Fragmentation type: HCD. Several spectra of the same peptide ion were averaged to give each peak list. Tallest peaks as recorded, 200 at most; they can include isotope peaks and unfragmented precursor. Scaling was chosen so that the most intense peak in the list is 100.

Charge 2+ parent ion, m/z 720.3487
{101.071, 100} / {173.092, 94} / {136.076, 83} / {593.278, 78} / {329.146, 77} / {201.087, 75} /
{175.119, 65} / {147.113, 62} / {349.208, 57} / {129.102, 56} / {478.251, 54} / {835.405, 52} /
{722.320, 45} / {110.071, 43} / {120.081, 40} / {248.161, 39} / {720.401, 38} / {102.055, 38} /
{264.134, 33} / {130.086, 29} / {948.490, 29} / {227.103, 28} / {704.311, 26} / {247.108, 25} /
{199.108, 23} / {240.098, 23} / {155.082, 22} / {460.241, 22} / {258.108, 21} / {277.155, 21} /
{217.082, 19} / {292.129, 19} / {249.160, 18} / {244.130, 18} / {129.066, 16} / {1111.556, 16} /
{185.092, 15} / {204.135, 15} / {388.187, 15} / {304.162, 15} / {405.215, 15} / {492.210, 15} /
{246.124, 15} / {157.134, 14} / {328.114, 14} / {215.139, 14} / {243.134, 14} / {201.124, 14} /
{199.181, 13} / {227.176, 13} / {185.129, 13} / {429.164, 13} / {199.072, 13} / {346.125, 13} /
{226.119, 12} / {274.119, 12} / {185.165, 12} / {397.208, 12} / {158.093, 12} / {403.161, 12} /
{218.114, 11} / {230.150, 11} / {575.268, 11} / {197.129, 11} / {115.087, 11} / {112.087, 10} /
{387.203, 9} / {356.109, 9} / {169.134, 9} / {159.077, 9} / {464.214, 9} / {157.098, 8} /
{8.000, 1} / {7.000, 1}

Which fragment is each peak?
immonium Q at 101.071 | immonium E at 102.055 | y1-18 at 129.102 | y1-17 at 130.086 | immonium Y at 136.076 | y1 at 147.113 | a2 at 173.092 | int LL-28 at 199.181 | b2 at 201.087 | int LE-28 at 215.139 | int LL at 227.176 | y2-18 at 230.150 | int EQ-18 at 240.098 | int LE at 243.134 | y2 at 248.161 | int YL-28 at 249.160 | int EQ at 258.108 | int QY-28 at 264.134 | int YL at 277.155 | int QY at 292.129 | int N(+0.98)ET-18 at 328.114 | b3 at 329.146 | int N(+0.98)ET at 346.125 | y3 at 349.208 | int QYL at 405.215 | y4-18 at 460.241 | a4 at 464.214 | y4 at 478.251 | b4 at 492.210 | y5-18 at 575.268 | y5 at 593.278 | y6-18 at 704.311 | y6 at 722.320 | y7 at 835.405 | y8 at 948.490 | y9 at 1111.556

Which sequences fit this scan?
AEQYLLEN(+0.98)ETTK
Match confidence: almost certain

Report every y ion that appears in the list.
y1, y2, y3, y4, y5, y6, y7, y8 and y9.

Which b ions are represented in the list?
b2, b3 and b4.